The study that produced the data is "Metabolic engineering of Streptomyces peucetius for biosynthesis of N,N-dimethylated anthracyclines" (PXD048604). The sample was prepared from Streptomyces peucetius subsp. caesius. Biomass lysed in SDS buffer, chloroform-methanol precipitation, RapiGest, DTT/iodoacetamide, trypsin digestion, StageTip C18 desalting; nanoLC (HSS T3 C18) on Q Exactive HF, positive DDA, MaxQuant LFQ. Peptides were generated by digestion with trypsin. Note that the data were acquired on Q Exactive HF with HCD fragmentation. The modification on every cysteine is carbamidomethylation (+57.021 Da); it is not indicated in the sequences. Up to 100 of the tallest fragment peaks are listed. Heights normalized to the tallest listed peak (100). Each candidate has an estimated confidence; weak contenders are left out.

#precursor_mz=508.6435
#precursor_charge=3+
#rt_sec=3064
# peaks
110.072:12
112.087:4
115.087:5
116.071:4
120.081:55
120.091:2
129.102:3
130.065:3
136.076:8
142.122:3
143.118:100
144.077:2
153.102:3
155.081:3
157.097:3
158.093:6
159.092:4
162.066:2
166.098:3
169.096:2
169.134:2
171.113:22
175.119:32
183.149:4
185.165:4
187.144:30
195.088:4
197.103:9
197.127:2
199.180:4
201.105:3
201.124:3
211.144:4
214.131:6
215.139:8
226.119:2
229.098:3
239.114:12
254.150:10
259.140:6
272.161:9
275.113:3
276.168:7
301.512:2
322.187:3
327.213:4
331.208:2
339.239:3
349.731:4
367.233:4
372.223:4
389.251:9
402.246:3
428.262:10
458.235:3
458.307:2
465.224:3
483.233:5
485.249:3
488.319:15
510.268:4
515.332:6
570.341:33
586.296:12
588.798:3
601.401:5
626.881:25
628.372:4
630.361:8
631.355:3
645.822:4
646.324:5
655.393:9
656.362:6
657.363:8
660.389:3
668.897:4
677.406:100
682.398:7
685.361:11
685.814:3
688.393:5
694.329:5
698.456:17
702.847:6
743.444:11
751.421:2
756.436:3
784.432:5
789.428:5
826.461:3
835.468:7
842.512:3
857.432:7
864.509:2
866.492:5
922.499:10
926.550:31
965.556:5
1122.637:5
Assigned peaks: y1 +R at 175.12; y2 +T at 276.17; y3 +L at 389.25; y4 +V at 488.32; y5 +L at 601.40; y6 +P at 698.46; y6++ at 349.73; y8 +PM at 926.55; y10++ +GR at 570.34; y11++ +I at 626.88; y12++ +T at 677.41; b2 +GI at 171.11; b3 +T at 272.16; b8 at 826.46; y1-NH3 at 158.09; y2-NH3 at 259.14; y3-NH3 at 372.22; y10-NH3 at 1122.64; y12-NH3++ at 668.90; b2-H2O at 153.10; b3-H2O at 254.15; b4-H2O at 367.23; a2 at 143.12; int PL-CO at 183.15; int IT-CO at 187.14; int IT-H2O at 197.13; int PL at 211.14; int GR at 214.13; int IT at 215.14; int IGR at 327.21; int TIGR at 428.26; Imm-R-NH3 at 112.09
Possible peptides: {"GITIGRPMPLVLTR": 0.99}
PTMs: none
Elemental formula: C68H122N20O17S
Share of listed intensity explained: 59%
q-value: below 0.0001
Source protein: Bifunctional protein FolD (folD, A0ABY6IAA0)
Position in protein: 167-180
Observed mass: 1522.909 Da
Order not shown by the fragments: G1-I2, G5-R6, P7-M8